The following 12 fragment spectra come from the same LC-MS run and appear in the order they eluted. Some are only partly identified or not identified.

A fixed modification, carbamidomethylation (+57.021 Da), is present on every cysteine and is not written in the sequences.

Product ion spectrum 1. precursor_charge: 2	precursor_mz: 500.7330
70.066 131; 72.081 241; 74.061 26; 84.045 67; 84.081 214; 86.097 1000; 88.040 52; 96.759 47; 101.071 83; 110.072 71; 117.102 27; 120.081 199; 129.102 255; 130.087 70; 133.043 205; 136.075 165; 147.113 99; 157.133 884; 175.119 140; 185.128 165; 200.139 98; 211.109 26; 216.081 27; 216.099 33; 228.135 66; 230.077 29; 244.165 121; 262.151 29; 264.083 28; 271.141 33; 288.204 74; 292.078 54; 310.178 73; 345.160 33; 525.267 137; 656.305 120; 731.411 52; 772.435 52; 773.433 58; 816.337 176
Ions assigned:
147.113,y(1) +K
310.178,y(2) +Y
525.267,y(4) +SQ
656.305,y(5) +M
816.337,y(6) +C
185.128,b(2) +AI
345.160,b(3) +C
129.102,y(1)-H2O
130.087,y(1)-NH3
157.133,a(2)
216.099,internal-SQ
264.083,internal-CM-CO
292.078,internal-CM
84.045,imm. Q-NH3
84.081,imm. K-NH3
86.097,imm. L/I
101.071,imm. Q
133.043,imm. C(cam)
136.075,imm. Y
Top candidate: AICMSQYK (high, 99%)
Calculated monoisotopic mass: 999.4518 Da; Share of listed intensity explained: 71%

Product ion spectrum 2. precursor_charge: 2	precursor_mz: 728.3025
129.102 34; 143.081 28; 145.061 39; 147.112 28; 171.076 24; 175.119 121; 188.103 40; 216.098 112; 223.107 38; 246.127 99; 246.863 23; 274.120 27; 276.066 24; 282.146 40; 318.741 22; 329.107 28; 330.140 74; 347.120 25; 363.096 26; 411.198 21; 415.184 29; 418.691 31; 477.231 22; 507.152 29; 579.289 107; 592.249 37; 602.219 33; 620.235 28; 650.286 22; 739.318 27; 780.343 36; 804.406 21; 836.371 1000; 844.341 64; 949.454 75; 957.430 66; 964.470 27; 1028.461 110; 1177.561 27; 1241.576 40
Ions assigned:
175.119,y(1) +R
579.289,y(5)
739.318,y(6) +C
836.371,y(7) +P
418.691,y(7)++
949.454,y(8) +I
145.061,b(2) +GS
347.120,b(4) +SD
507.152,b(5) +C
620.235,b(6) +I
329.107,b(4)-H2O
602.219,b(6)-H2O
246.127,internal-CI-CO
274.120,internal-CI
276.066,internal-DC
363.096,internal-SDC
Top candidate: GSSDCIPCPSGYR (high, 99%)
Calculated monoisotopic mass: 1454.5918 Da; Share of listed intensity explained: 64%
Further peaks fit a co-eluting peptide: NTGGVALGM(ox)YNTDK/2 at m/z 728.84, with y(1) 147.112, b(2) 216.098, b(4) 330.140, y(4) 477.231, y(8) 957.430, y(12) 1241.576

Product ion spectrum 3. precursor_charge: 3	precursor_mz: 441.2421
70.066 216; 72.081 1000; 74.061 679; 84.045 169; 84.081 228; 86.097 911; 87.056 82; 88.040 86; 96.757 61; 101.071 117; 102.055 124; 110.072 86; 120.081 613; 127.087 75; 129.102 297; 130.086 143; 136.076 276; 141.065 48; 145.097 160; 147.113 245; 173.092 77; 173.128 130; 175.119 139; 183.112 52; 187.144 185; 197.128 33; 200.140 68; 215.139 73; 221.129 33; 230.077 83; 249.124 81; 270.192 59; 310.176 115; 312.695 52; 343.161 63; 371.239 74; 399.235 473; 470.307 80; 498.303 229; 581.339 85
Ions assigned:
147.113,y(1) +K
74.061,y(1)++
310.176,y(2) +Y
270.192,b(2) +RL
399.235,b(3) +E
498.303,b(4) +V
129.102,y(1)-H2O
130.086,y(1)-NH3
127.087,b(2)-NH3++
581.339,b(5)-H2O
371.239,a(3)
470.307,a(4)
145.097,internal-TA-CO
173.092,internal-TA
230.077,internal-DN
343.161,internal-DNL
72.081,imm. V
84.045,imm. E-H2O
84.081,imm. K-NH3
86.097,imm. L/I
87.056,imm. N
88.040,imm. D
102.055,imm. E
136.076,imm. Y
Top candidate: RLEVTADNLYK (high, 99%)
Calculated monoisotopic mass: 1320.7038 Da; Share of listed intensity explained: 75%

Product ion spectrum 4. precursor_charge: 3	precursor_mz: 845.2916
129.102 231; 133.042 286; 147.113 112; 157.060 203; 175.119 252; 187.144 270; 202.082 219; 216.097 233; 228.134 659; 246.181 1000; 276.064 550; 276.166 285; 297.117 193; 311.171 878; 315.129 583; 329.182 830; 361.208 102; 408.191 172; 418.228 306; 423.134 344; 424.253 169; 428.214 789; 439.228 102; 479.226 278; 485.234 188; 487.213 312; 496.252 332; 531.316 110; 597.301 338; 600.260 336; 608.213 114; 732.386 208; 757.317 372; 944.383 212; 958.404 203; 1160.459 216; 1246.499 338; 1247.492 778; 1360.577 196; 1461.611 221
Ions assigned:
175.119,y(1) +R
276.166,y(2) +T
439.228,y(3) +Y
496.252,y(4) +G
597.301,y(5) +T
958.404,y(8) +NSC
276.064,b(2) +CD
423.134,b(3) +F
608.213,b(5) +GQ
479.226,y(4)-NH3
133.042,a(1)
Top candidate: CDFGQDCCDSSDENSCTGYTR (high, 99%)
Calculated monoisotopic mass: 2532.8523 Da; Share of listed intensity explained: 23%

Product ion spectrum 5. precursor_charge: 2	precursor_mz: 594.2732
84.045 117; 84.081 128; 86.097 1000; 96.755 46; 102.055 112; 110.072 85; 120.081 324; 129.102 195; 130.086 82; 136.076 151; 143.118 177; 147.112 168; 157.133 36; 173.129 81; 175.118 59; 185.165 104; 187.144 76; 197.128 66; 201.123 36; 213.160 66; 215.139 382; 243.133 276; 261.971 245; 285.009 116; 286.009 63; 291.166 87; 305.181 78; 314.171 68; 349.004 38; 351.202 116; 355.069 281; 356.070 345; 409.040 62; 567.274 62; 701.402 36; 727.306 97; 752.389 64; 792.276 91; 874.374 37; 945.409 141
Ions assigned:
147.112,y(1) +K
305.181,y(3) +GT
567.274,y(5) +FD
727.306,y(6) +C
874.374,y(7) +F
945.409,y(8) +A
243.133,b(2) +LE
314.171,b(3) +A
129.102,y(1)-H2O
130.086,y(1)-NH3
215.139,a(2)
84.045,imm. E-H2O
84.081,imm. K-NH3
86.097,imm. L/I
102.055,imm. E
120.081,imm. F
Top candidate: LEAFCFDGTK (high, 99%)
Calculated monoisotopic mass: 1186.5329 Da; Share of listed intensity explained: 56%

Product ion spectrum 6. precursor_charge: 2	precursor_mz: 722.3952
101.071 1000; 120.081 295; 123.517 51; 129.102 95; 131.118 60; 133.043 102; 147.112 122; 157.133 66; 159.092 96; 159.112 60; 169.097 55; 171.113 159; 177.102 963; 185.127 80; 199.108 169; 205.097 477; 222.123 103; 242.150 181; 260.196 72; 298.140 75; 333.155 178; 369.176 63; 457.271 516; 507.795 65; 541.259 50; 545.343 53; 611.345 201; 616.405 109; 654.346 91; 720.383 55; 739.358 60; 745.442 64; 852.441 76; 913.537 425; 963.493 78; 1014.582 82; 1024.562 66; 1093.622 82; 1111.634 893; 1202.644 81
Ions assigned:
147.112,y(1) +K
1202.644,y(11)
242.150,b(2) +IQ
129.102,y(1)-H2O
101.071,imm. Q
133.043,imm. C(cam)
Top candidate: IQLSSCPLPSITK (low, 60%)

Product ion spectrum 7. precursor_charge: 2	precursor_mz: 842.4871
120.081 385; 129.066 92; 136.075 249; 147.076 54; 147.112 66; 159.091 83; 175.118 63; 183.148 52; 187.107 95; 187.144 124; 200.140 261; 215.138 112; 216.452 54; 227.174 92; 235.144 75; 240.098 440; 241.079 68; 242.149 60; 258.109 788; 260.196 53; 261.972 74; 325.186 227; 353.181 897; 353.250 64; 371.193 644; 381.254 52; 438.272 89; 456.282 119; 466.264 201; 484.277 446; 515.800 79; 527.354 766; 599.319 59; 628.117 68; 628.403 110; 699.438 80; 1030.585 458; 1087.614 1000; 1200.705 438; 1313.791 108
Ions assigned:
147.112,y(1) +K
260.196,y(2) +L
527.354,y(5) +PAV
628.403,y(6) +T
699.438,y(7) +A
1030.585,y(10) +PAY
515.800,y(10)++
1087.614,y(11) +G
1200.705,y(12) +L
1313.791,y(13) +L
258.109,b(2) +EQ
371.193,b(3) +L
484.277,b(4) +L
240.098,b(2)-H2O
241.079,b(2)-NH3
353.181,b(3)-H2O
466.264,b(4)-H2O
456.282,a(4)
227.174,internal-LL
242.149,internal-QL
136.075,imm. Y
Top candidate: EQLLLGPAYATPAVLK (high, 99%)
Calculated monoisotopic mass: 1682.9607 Da; Share of listed intensity explained: 77%

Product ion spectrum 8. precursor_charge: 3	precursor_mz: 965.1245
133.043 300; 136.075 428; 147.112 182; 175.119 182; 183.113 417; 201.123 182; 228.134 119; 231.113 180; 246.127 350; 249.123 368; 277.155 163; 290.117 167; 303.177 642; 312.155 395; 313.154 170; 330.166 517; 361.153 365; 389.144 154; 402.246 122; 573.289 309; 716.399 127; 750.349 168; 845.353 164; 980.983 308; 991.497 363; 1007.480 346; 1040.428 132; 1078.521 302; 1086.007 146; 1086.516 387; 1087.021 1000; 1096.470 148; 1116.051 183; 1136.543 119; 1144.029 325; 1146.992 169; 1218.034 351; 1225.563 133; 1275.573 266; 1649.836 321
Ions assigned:
175.119,y(1) +R
303.177,y(2) +Q
750.349,y(6)
991.497,y(8) +LQ
1649.836,y(14)
249.123,a(2)
133.043,imm. C(cam)
136.075,imm. Y
Top candidate: EFACNGTVVEHPEYGLVLQFQGDQR (low, 60%)

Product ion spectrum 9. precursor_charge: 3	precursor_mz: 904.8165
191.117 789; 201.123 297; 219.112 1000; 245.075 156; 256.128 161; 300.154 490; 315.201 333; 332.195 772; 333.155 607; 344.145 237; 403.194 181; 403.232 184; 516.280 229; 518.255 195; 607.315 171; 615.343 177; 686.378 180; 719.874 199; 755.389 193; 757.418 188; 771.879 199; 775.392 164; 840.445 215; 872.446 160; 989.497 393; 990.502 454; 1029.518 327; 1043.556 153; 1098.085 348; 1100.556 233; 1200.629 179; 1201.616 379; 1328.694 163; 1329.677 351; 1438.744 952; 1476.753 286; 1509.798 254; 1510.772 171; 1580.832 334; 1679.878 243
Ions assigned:
315.201,y(3) +PAK
1029.518,y(10)
1100.556,y(11) +A
1438.744,y(15)
719.874,y(15)++
1509.798,y(16) +A
755.389,y(16)++
1580.832,y(17) +A
1679.878,y(18) +V
840.445,y(18)++
1098.085,y(23)++
219.112,b(2) +AF
332.195,b(3) +L
403.232,b(4) +A
518.255,b(5) +D
201.123,y(2)-NH3
191.117,a(2)
256.128,internal-PSA
300.154,internal-LAD
403.194,internal-PSAF
516.280,internal-PSAFI
615.343,internal-PSAFIV
Top candidate: AFLADPSAFIVAAPVAAAGEAEEAKPAK (fairly high, 90%)
Calculated monoisotopic mass: 2711.4170 Da; Share of listed intensity explained: 64%

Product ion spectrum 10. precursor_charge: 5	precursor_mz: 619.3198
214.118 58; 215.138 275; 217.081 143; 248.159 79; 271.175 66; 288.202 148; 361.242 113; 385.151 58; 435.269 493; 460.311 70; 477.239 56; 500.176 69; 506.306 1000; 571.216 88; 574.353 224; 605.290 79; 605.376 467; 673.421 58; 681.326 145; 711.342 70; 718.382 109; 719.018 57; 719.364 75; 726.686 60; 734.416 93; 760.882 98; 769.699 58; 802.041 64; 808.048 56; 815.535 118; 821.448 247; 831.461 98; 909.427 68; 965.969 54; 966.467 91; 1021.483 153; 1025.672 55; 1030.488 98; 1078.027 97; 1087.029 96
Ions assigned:
288.202,y(2) +LR
435.269,y(3) +F
506.306,y(4) +A
605.376,y(5) +V
734.416,y(6) +E
821.448,y(7) +S
1030.488,b(17)++
1087.029,b(18)++ +L
271.175,y(2)-NH3
385.151,b(3)-H2O
500.176,b(4)-H2O
571.216,b(5)-H2O
1021.483,b(17)-H2O++
1078.027,b(18)-H2O++
215.138,a(2)
217.081,internal-SE
Top candidate: EICDAIFKDLHKPYEEALVSEVAFLR (fairly high, 90%)
Calculated monoisotopic mass: 3091.5689 Da; Share of listed intensity explained: 64%

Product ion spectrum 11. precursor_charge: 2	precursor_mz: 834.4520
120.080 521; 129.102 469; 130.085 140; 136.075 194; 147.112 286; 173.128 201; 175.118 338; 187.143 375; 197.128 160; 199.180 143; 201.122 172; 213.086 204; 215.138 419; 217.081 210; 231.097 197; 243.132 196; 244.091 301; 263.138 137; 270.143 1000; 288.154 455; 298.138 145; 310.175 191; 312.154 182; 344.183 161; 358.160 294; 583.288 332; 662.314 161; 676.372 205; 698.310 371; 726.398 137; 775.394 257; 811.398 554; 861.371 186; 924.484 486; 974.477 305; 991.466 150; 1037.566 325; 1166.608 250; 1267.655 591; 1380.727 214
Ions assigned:
147.112,y(1) +K
310.175,y(2) +Y
583.288,y(4) +CL
698.310,y(5) +D
811.398,y(6) +L
924.484,y(7) +I
1037.566,y(8) +L
1166.608,y(9) +E
1267.655,y(10) +T
1380.727,y(11) +L
288.154,b(3) +SSL
129.102,y(1)-H2O
130.085,y(1)-NH3
270.143,b(3)-H2O
726.398,b(7)-H2O
173.128,internal-SL-CO
187.143,internal-LT-CO
197.128,internal-LT-H2O
201.122,internal-SL
213.086,internal-TE-H2O
215.138,internal-LT
231.097,internal-TE
243.132,internal-EL
344.183,internal-LTE
136.075,imm. Y
Top candidate: SSLLTELILDCLYK (high, 99%)
Calculated monoisotopic mass: 1666.8852 Da; Share of listed intensity explained: 70%

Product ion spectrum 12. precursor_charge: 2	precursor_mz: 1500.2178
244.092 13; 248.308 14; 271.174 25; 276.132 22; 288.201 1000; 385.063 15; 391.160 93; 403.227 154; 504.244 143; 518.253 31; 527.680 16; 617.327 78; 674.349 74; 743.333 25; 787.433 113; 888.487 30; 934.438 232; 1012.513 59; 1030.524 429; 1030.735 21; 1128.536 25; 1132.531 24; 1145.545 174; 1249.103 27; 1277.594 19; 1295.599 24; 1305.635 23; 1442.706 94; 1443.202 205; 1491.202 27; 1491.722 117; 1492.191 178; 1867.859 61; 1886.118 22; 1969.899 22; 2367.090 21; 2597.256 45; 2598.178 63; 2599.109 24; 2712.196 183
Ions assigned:
288.201,y(2) +LR
403.227,y(3) +D
518.253,y(4) +D
1030.524,y(9)
1145.545,y(10) +D
1867.859,y(16)
934.438,y(16)++
1442.706,y(25)++
391.160,b(3) +DFQ
504.244,b(4) +L
617.327,b(5) +I
674.349,b(6) +G
787.433,b(7) +I
888.487,b(8) +T
1132.531,b(10) +ED
1295.599,b(11) +Y
1969.899,b(17)
2712.196,b(24)
271.174,y(2)-NH3
1012.513,y(9)-H2O
1128.536,y(10)-NH3
1277.594,b(11)-H2O
1491.202,parent-H2O++
1491.722,parent-NH3++
244.092,internal-GGE
276.132,internal-FQ
1443.202,y(25)++ 13C
Top candidate: DFQLIGITEDYLSLMDDGGEIRDDLR (high, 99%)
Calculated monoisotopic mass: 2998.4230 Da; Share of listed intensity explained: 88%

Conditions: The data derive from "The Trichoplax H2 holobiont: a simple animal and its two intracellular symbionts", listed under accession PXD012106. The sample originates from Trichoplax sp. H2. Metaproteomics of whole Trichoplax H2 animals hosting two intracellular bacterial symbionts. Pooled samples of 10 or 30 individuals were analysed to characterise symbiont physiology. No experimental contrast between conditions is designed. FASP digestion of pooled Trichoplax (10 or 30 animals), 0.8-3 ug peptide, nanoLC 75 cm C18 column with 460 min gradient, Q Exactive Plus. Proteolytic enzyme: trypsin. The method of fragmentation was HCD.